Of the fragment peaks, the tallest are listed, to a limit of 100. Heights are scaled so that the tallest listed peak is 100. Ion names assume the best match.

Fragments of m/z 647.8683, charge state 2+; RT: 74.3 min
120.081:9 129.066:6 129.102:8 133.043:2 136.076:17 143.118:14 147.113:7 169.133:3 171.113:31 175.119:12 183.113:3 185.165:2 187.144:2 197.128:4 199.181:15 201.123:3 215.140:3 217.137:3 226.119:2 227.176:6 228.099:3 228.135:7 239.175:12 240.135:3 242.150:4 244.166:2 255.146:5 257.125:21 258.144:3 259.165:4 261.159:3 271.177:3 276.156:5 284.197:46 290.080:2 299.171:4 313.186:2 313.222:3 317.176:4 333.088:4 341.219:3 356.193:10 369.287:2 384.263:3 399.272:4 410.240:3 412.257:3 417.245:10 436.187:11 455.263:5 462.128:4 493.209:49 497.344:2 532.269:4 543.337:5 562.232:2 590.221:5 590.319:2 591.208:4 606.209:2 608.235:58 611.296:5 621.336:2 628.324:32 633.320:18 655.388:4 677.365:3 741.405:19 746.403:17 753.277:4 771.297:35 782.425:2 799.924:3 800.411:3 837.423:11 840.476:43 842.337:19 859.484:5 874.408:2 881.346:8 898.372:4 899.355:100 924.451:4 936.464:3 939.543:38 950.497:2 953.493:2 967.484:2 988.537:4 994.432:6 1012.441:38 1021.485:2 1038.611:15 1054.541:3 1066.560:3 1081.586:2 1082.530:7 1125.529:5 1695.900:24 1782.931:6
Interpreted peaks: 129.07: b2, 175.12: y1, 226.12: int(PAG), 255.15: y2-NH3, 257.13: b3, 299.17: int(AQV), 356.19: b4, 455.26: b5, 611.30: y6-NH3, 628.32: y6, 741.41: y7, 840.48: y8, 939.54: y9, 1038.61: y10
First choice: GAQVVVIPAGMPR
Est. probability: 99%
Alternative assignments: none
Monoisotopic mass: 1293.7227 Da; Precursor mass error: -0.5 ppm; Matched intensity: 22%; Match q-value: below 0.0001; Order not fixed by the main ion series: G1-A2, P8-P12

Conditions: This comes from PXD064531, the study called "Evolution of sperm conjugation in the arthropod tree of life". The proteins underwent trypsin digestion. The peptides were measured on Orbitrap Fusion Lumos.